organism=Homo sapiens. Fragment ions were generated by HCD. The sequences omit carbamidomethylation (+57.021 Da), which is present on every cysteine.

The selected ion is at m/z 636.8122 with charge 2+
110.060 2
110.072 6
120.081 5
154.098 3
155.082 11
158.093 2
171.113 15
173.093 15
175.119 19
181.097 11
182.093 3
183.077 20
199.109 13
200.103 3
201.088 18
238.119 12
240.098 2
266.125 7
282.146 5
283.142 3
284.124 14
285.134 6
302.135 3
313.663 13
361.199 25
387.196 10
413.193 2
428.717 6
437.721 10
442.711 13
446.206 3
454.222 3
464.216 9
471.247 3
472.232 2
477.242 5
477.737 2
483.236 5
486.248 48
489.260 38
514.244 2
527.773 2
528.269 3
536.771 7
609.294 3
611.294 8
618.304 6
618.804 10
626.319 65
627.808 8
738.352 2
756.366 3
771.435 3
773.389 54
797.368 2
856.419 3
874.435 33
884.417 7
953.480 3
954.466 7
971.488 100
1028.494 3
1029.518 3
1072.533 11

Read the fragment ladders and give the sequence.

Taking the precursor at m/z 636.8122 with its charge of 2+, we get a neutral mass of 1271.610 Da.

Beginning at water plus a proton (19.018), read the y ions from the C-terminus:
y1 175.119: +156.101 = R
y2 361.199: +186.080 = W
y3 489.260: +128.061 = Q
y4 626.319: +137.059 = H
y5 773.389: +147.070 = F
y6 874.435: +101.046 = T
y7 971.488: +97.053 = P
y8 1072.533: +101.045 = T
Spacing between the final y ion and MH+: 200.08 = perhaps A + E (order unknown)

b series read N-terminus first; origin at a proton (1.007):
b2 201.088: +200.081 = perhaps A + E (order unknown)
b3 302.135: +101.047 = T

These steps get as far as [200.081 Da]TPTFHQWR, leaving the gaps open.

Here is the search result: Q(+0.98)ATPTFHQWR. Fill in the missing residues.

200.081 Da is Q(+0.98)A, whose residues add up to 200.080.
The whole peptide comes to 1271.605 Da, against 1271.610 measured.

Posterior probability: 99%
Peak labels: 110.072 [imm H]; 120.081 [imm F]; 158.093 [y1-NH3]; 171.113 [internal TP-CO]; 173.093 [a2]; 175.119 [y1]; 181.097 [internal TP-H2O]; 183.077 [b2-H2O]; 199.109 [internal TP]; 201.088 [b2]; 266.125 [internal HQ]; 284.124 [b3-H2O]; 285.134 [internal FH]; 302.135 [b3]; 361.199 [y2]; 387.196 [y5++]; 413.193 [internal FHQ]; 428.717 [y6-H2O++]; 437.721 [y6++]; 471.247 [y3-H2O]; 472.232 [y3-NH3]; 477.242 [y7-H2O++]; 477.737 [y7-NH3++]; 483.236 [internal PTFH]; 486.248 [y7++]; 489.260 [y3]; 514.244 [internal TFHQ]; 536.771 [y8++]; 609.294 [y4-NH3]; 611.294 [internal PTFHQ]; 626.319 [y4]; 627.808 [parent-H2O++]; 756.366 [y5-NH3]; 773.389 [y5]; 856.419 [y6-H2O]; 874.435 [y6]; 953.480 [y7-H2O]; 954.466 [y7-NH3]; 971.488 [y7]; 1072.533 [y8]